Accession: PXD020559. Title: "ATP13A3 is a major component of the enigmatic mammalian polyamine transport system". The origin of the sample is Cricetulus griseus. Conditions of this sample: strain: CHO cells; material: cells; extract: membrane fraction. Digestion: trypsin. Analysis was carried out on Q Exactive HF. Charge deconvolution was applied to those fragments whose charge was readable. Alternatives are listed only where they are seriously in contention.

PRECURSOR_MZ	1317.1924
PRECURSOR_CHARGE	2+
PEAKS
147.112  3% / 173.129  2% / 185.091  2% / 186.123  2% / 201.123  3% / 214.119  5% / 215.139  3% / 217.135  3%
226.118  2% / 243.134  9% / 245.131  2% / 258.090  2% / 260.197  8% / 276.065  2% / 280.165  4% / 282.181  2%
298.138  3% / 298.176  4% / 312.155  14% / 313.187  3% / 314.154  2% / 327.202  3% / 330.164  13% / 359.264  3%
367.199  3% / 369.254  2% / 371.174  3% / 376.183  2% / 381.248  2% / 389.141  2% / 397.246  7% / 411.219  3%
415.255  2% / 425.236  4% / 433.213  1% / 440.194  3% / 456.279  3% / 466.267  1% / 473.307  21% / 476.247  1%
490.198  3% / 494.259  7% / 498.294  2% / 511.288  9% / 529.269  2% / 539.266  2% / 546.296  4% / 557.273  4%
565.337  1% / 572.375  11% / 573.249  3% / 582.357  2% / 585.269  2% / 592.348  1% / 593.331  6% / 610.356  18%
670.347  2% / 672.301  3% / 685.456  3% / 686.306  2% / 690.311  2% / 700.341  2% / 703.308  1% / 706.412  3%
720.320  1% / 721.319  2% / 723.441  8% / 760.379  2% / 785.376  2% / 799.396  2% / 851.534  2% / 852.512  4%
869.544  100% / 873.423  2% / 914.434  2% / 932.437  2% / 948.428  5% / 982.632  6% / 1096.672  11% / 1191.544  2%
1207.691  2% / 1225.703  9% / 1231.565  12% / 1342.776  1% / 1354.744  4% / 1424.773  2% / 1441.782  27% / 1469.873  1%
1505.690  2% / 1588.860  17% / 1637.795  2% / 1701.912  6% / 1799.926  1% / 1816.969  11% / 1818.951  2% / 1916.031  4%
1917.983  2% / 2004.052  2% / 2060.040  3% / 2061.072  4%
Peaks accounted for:
147.112 → y1 +K
260.197 → y2 +L
359.264 → y3 +V
473.307 → y4 +N
572.375 → y5 +V
685.456 → y6 +L
869.544 → y8 +PS
982.632 → y9 +I
1096.672 → y10 +N
1225.703 → y11 +E
1354.744 → y12 +E
1441.782 → y13 +S
1588.860 → y14 +F
1816.969 → y16 +DL
1916.031 → y17 +V
243.134 → b2 +LE
330.164 → b3 +S
932.437 → b9
456.279 → y4-NH3
851.534 → y8-H2O
852.512 → y8-NH3
1207.691 → y11-H2O
1424.773 → y13-NH3
1799.926 → y16-NH3
312.155 → b3-H2O
425.236 → b4-H2O
700.341 → b7-H2O
799.396 → b8-H2O
914.434 → b9-H2O
215.139 → a2
173.129 → int SL-CO
185.091 → int PS
186.123 → int VN-CO
201.123 → int SL
214.119 → int VN
217.135 → int LM-CO
245.131 → int LM
280.165 → int IPS-H2O
298.176 → int IPS
313.187 → int VNV
327.202 → int LVN
376.183 → int DLF
397.246 → int PSLV
511.288 → int PSLVN
610.356 → int PSLVNV
Assignment: LESLMGSVDLFSEENIPSLVNVLK (99%)
Error: +1.2 ppm | Bonds covered: 18 of 23 | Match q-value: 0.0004 | From protein: Myb-binding protein 1A isoform X3 (Mybbp1a, A0A9J7GDD4) | Protein positions: 228-251 | Species: Cricetulus griseus | Precursor neutral mass: 2632.370 Da | Residues the ladder does not order: L1-E2, L4-S7, P17-S18